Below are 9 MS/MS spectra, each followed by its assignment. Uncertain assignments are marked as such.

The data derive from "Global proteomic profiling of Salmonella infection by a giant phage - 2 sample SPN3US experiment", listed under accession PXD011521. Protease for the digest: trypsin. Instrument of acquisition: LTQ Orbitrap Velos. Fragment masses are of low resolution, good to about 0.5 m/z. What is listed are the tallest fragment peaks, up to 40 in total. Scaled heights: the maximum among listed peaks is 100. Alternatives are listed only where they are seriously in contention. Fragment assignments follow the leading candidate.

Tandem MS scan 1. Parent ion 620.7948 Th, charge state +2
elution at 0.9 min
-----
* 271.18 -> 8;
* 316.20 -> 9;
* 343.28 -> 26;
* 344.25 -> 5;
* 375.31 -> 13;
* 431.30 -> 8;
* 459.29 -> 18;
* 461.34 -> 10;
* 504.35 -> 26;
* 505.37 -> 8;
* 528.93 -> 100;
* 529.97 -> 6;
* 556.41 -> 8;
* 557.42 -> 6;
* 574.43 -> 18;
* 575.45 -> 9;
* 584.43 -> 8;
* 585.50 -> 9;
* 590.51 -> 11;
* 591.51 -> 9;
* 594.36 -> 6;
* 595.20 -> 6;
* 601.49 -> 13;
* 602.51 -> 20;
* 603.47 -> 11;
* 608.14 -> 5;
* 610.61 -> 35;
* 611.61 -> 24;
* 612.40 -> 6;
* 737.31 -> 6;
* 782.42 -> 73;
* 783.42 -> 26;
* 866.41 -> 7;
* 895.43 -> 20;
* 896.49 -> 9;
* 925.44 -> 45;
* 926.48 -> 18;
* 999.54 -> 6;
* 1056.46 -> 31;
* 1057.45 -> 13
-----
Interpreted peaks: 271.18 -> y2-NH3 | 316.20 -> b3 | 375.31 -> y3 | 431.30 -> a4 | 459.29 -> b4 | 504.35 -> y4 | 505.37 -> y4+i | 528.93 -> y8(2+) | 585.50 -> y9(2+) | 594.36 -> a5 | 737.31 -> b6 | 782.42 -> y6 | 783.42 -> y6+i | 866.41 -> b7 | 925.44 -> y7 | 926.48 -> y7+i | 1056.46 -> y8 | 1057.45 -> y8+i
Candidate: ALME(me)YDESLR [90%]
Precursor error: -4.4 ppm
Cleavages seen: 6 of 9
Stretches of unproven order: Y5-D6, S8-R10

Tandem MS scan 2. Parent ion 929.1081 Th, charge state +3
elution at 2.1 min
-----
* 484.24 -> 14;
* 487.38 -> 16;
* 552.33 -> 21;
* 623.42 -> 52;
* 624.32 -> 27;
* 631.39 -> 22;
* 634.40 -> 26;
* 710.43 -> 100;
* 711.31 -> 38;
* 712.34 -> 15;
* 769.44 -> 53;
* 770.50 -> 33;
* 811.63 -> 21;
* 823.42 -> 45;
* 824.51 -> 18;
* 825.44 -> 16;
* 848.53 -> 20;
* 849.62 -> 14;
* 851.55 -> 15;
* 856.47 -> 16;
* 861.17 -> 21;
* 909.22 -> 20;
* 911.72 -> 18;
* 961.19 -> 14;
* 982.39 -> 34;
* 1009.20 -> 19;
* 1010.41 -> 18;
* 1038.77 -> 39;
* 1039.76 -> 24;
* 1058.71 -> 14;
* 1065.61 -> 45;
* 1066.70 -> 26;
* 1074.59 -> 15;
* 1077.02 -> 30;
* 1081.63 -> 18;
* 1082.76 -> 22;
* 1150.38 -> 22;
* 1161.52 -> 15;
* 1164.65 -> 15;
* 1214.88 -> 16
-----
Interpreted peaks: 552.33 -> y4 | 623.42 -> y5 | 624.32 -> y5+i | 710.43 -> y6 | 711.31 -> y6+i | 769.44 -> b7 | 770.50 -> b7+i | 811.63 -> b15(2+) | 823.42 -> y7 | 824.51 -> y7+i | 848.53 -> y15(2+) | 856.47 -> b8 | 861.17 -> b16(2+) | 982.39 -> b18(2+) | 1009.20 -> y18(2+) | 1038.77 -> b19(2+) | 1058.71 -> y19(2+) | 1065.61 -> y9 | 1066.70 -> y9+i | 1164.65 -> y10
Candidate: DQIIEAVSAM(diox)SVMDVVELISAM(ox)EEK [25%]; or DQIIEAVSAMSVM(diox)DVVELISAM(ox)EEK [15%]
The doubt is over which residue is modified.

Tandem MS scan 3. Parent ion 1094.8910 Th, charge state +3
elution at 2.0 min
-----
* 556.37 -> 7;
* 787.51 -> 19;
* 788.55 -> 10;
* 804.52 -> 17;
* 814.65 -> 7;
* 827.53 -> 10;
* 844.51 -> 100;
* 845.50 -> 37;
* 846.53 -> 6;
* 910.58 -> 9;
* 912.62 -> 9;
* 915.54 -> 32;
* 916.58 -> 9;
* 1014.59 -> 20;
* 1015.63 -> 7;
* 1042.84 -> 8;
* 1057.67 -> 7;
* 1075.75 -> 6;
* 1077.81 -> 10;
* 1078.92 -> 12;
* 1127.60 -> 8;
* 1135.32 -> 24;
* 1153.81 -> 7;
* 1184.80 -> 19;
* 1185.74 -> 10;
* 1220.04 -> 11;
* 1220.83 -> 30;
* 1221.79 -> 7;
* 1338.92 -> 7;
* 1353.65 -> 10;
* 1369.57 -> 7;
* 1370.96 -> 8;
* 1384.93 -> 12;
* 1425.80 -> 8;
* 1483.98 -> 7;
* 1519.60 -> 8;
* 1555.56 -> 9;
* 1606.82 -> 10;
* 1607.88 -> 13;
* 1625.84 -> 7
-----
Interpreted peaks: 787.51 -> y7 | 788.55 -> y7+i | 827.53 -> y8-NH3 | 844.51 -> y8 | 845.50 -> y8+i | 910.58 -> b8 | 915.54 -> y9 | 916.58 -> y9+i | 1014.59 -> y10 | 1015.63 -> y10+i | 1078.92 -> b21(2+) | 1127.60 -> y11 | 1135.32 -> b22(2+) | 1184.80 -> b23(2+) | 1220.04 -> b24(2+) | 1425.80 -> b13 | 1483.98 -> b29(2+) | 1607.88 -> b15-H2O | 1625.84 -> b15
Candidate: LLDIVQEVQNGSESISTAAAQ(deam)IVAGNQDLAAR [55%]; or LLDIVQEVQN(deam)GSESISTAAAQIVAGNQDLAAR [20%]
The doubt is over which residue is modified.

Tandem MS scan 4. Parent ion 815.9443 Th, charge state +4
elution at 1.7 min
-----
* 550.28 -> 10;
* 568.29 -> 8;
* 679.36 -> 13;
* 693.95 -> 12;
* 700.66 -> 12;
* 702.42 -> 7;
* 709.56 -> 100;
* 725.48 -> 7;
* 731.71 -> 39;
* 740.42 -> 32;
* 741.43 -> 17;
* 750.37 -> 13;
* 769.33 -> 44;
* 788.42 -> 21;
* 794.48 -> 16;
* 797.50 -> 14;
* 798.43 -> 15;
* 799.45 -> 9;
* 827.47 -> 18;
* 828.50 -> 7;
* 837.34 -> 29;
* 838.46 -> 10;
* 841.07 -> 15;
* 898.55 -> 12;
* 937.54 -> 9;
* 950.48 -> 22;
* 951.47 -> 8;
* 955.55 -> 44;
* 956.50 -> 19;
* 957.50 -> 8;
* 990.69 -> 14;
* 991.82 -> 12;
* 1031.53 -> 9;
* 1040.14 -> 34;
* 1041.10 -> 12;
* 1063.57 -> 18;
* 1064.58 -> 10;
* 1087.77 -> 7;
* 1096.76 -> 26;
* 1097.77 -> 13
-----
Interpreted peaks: 725.48 -> y21(3+) | 740.42 -> y6 | 741.43 -> y6+i | 827.47 -> y7 | 828.50 -> y7+i | 898.55 -> y8 | 937.54 -> y9-H2O | 950.48 -> y27(3+) | 955.55 -> y9 | 956.50 -> y9+i | 990.69 -> b19(2+) | 1040.14 -> b20(2+) | 1096.76 -> b21(2+)
Candidate: LVAQNPVSYNFHVPLADGGVLLGASPELLLR selected as M+1 [40%]; or LVAQN(deam)PVSYNFHVPLADGGVLLGASPELLLR [15%]; or LVAQNPVSYN(deam)FHVPLADGGVLLGASPELLLR [15%]; or LVAQ(deam)NPVSYNFHVPLADGGVLLGASPELLLR [10%]

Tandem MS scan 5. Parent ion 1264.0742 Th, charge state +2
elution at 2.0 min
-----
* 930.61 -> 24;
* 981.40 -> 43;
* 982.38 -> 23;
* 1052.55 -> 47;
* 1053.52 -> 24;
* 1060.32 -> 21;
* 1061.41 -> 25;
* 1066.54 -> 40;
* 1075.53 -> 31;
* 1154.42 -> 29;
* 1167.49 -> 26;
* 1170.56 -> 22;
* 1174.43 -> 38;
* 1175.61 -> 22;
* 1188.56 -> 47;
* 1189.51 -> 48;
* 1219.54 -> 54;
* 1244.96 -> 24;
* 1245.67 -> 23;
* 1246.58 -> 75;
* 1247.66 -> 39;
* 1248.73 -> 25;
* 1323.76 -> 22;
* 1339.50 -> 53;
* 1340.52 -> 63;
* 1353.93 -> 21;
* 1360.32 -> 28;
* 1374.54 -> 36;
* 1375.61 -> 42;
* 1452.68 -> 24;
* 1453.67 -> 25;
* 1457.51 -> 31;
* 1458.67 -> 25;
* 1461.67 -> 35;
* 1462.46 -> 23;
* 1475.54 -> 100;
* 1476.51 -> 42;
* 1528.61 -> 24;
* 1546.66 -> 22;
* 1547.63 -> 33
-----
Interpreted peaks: 981.40 -> y8 | 982.38 -> y8+i | 1052.55 -> y9 | 1053.52 -> y9+i | 1075.53 -> b10 | 1170.56 -> b11-H2O | 1188.56 -> b11 | 1339.50 -> y12 | 1374.54 -> b13 | 1452.68 -> y13 | 1453.67 -> y13+i | 1475.54 -> b14 | 1476.51 -> b14+i | 1528.61 -> b15-H2O | 1546.66 -> b15
Candidate: ASDESE(me)LESLLDATAYEALLEDE [10%]; or ASDESELE(me)SLLDATAYEALLEDE [10%]; or ASDE(me)SELESLLDATAYEALLEDE [10%]
The doubt is over which residue is modified.

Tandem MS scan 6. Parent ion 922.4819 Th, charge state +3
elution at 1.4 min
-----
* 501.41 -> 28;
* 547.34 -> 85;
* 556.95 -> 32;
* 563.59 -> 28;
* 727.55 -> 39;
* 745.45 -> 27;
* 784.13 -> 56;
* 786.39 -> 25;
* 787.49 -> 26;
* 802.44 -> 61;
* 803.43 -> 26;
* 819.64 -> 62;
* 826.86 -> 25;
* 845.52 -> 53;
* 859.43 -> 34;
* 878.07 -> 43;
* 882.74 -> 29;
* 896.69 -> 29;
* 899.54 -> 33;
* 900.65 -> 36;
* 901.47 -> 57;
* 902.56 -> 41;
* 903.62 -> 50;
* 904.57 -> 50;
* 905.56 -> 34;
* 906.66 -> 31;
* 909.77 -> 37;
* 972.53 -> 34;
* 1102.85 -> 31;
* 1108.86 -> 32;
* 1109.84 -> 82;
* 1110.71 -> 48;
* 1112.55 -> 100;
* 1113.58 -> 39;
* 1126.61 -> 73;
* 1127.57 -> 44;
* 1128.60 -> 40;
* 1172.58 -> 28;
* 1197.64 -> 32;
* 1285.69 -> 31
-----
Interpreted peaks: 547.34 -> y5 | 727.55 -> b15(2+) | 784.13 -> b16(2+) | 802.44 -> b8 | 803.43 -> b8+i | 819.64 -> b17(2+) | 845.52 -> y8 | 901.47 -> b9 | 902.56 -> b9+i | 972.53 -> b10 | 1128.60 -> y11 | 1285.69 -> b13
Candidate: FAGDLGQLVAAQNPALAP(ox)VAGQIPSDTK [35%]

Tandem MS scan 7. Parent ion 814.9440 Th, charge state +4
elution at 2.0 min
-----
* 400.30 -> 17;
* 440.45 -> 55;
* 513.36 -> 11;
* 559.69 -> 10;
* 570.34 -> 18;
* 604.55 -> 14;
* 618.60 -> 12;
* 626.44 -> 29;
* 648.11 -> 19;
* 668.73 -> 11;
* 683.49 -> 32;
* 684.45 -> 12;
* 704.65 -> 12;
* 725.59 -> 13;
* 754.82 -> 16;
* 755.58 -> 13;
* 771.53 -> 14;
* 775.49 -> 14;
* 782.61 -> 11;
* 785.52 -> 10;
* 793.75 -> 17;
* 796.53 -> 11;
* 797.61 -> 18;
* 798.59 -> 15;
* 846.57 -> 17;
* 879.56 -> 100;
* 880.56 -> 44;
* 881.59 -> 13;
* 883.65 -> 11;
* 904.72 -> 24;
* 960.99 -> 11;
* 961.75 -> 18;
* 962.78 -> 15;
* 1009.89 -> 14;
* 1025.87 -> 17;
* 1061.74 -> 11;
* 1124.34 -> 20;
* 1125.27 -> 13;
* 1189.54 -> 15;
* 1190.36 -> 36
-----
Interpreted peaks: -
Candidate: unknown

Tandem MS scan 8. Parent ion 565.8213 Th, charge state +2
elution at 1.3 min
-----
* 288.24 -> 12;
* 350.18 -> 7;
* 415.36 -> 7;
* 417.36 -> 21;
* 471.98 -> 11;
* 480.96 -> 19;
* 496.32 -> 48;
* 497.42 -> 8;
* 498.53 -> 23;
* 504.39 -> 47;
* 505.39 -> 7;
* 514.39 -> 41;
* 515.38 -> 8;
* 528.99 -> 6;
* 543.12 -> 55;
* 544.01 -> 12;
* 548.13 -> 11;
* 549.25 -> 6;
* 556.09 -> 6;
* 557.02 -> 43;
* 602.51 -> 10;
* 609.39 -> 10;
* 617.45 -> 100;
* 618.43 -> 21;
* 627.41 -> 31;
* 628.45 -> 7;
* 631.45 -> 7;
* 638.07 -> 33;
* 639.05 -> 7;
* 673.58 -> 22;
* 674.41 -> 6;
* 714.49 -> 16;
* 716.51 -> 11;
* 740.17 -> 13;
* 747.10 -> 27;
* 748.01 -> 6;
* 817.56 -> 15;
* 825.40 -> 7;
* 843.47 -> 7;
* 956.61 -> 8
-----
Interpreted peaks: 288.24 -> y2 | 415.36 -> b4 | 417.36 -> y3 | 471.98 -> y8-H2O(2+) | 480.96 -> y8(2+) | 496.32 -> b5-H2O | 497.42 -> b5-H2O+i | 504.39 -> y4 | 505.39 -> y4+i | 514.39 -> b5 | 515.38 -> b5+i | 557.02 -> prec-H2O(2+) | 609.39 -> b6-H2O | 617.45 -> y5 | 618.43 -> y5+i | 627.41 -> b6 | 628.45 -> b6+i | 714.49 -> b7 | 716.51 -> y6 | 817.56 -> y7 | 825.40 -> b8-H2O | 843.47 -> b8 | 956.61 -> b9
Candidate: GIE(me)TVLSELR [90%]
Precursor error: -5.5 ppm
Cleavages seen: 8 of 9
Stretches of unproven order: G1-I2

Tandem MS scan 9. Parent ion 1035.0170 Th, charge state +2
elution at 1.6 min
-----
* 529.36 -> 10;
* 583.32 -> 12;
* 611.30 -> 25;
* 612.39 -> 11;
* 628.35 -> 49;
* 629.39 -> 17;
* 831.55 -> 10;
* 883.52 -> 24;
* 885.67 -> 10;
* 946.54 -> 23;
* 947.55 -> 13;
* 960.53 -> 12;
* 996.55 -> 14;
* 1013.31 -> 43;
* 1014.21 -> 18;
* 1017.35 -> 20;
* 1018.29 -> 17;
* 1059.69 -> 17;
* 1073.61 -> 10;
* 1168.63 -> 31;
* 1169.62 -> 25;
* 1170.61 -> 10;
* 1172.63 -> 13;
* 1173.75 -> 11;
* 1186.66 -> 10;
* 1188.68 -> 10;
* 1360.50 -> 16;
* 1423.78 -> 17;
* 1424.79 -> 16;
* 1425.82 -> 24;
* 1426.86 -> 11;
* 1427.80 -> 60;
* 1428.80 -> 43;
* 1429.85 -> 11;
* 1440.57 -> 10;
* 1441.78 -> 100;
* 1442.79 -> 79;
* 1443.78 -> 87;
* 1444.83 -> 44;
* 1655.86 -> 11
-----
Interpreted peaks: -
Candidate: not identified